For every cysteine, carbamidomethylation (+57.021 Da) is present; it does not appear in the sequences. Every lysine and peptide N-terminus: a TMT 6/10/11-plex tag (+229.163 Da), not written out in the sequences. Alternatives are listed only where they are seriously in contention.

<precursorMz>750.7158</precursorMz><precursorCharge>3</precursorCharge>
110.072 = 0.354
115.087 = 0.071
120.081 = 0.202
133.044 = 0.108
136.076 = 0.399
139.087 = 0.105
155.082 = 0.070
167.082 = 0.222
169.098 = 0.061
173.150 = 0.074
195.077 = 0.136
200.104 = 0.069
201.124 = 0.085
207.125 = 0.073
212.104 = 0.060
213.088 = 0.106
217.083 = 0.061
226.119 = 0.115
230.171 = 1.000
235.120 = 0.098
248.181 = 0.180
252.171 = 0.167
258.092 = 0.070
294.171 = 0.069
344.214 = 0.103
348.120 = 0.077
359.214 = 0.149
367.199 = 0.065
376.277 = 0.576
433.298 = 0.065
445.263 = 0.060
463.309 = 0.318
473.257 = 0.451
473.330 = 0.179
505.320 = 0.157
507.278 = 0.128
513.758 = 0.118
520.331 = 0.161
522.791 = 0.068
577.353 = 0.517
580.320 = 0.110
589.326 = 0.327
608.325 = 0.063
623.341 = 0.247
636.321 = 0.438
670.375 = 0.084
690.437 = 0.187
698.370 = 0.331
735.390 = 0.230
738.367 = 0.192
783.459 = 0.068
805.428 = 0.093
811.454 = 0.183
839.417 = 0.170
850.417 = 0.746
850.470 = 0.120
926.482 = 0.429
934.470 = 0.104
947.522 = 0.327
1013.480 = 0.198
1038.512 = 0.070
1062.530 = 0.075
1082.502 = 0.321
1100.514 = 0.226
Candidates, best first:
1. ENPQLDIS(ph)PPCLGGSK: high
Mods: phosphorylation on S8
Elemental formula: C88[13C]8H159N22[15N]2O33PS
Calculated monoisotopic mass: 2249.1169 Da
Share of listed intensity explained: 41%
Protein's organism: Mus musculus
Assigned peaks:
110.072 = 0.354 ?
115.087 = 0.071 ?
120.081 = 0.202 ?
133.044 = 0.108 imm. C(cam)
136.076 = 0.399 ?
139.087 = 0.105 ?
155.082 = 0.070 ?
167.082 = 0.222 ?
169.098 = 0.061 ?
173.150 = 0.074 ?
195.077 = 0.136 ?
200.104 = 0.069 ?
201.124 = 0.085 ?
207.125 = 0.073 ?
212.104 = 0.060 ?
213.088 = 0.106 ?
217.083 = 0.061 ?
226.119 = 0.115 ?
230.171 = 1.000 tag ion
235.120 = 0.098 ?
248.181 = 0.180 ?
252.171 = 0.167 ?
258.092 = 0.070 ?
294.171 = 0.069 ?
344.214 = 0.103 ?
348.120 = 0.077 ?
359.214 = 0.149 b1
367.199 = 0.065 ?
376.277 = 0.576 y1
433.298 = 0.065 ?
445.263 = 0.060 a2
463.309 = 0.318 y2
473.257 = 0.451 b2
473.330 = 0.179 ?
505.320 = 0.157 ?
507.278 = 0.128 ?
513.758 = 0.118 ?
520.331 = 0.161 y3
522.791 = 0.068 y8++
577.353 = 0.517 y4
580.320 = 0.110 ?
589.326 = 0.327 ?
608.325 = 0.063 ?
623.341 = 0.247 ?
636.321 = 0.438 ?
670.375 = 0.084 a4
690.437 = 0.187 y5
698.370 = 0.331 b4
735.390 = 0.230 ?
738.367 = 0.192 ?
783.459 = 0.068 a5
805.428 = 0.093 ?
811.454 = 0.183 b5
839.417 = 0.170 ?
850.417 = 0.746 ?
850.470 = 0.120 y6
926.482 = 0.429 b6
934.470 = 0.104 ?
947.522 = 0.327 y7
1013.480 = 0.198 ?
1038.512 = 0.070 ?
1062.530 = 0.075 ?
1082.502 = 0.321 ?
1100.514 = 0.226 ?

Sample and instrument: The sample is from Mus musculus. Experimental condition: strain: C57BL/6J; material: pancreatic islets.